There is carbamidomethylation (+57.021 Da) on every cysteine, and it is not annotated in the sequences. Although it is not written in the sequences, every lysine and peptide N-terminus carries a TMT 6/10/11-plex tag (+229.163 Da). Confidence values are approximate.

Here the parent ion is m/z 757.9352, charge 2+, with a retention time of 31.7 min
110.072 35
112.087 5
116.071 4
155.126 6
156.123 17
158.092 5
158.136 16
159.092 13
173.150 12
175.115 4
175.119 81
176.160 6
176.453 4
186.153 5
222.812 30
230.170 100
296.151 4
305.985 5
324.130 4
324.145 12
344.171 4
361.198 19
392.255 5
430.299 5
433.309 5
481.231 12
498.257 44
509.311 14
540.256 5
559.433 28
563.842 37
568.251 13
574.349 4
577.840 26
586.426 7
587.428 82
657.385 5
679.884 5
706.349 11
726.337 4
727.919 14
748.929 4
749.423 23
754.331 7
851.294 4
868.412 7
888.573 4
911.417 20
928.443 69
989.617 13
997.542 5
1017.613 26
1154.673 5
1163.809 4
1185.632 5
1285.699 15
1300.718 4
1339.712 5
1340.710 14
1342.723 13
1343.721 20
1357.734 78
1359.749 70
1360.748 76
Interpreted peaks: 175.12 y1+; 361.20 y2+; 498.26 y3+; 928.44 y7+; 587.43 b1+; 888.57 b4+; 1017.61 b5+; 509.31 b5++; 1154.67 b6+; 577.84 b6++; 158.09 y1-NH3+; 344.17 y2-NH3+; 481.23 y3-NH3+; 911.42 y7-NH3+; 559.43 a1+; 989.62 a5+; 748.93 precursor-H2O++; 749.42 precursor-NH3++; 296.15 internal HW-CO; 324.13 internal GEH; 324.15 internal HW; 568.25 internal PFGEH; 754.33 internal PFGEHW; 110.07 immonium H; 112.09 immonium R-NH3; 159.09 immonium W; 230.17 intact tag
Peptide call: KPFGEHWR
Probability correct: 95%
Could also be: none
Modifications: only the fixed ones
Molecular formula: C66[13C]8H109N17[15N]2O15
Theoretical neutral mass: 1513.8560 Da
Mass error: -0.1 ppm
Bond coverage: 5 of 7
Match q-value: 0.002
Observed mass: 1513.856 Da

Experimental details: Source species: Mus musculus. enzyme=trypsin. Which instrument and fragmentation? Q Exactive and HCD.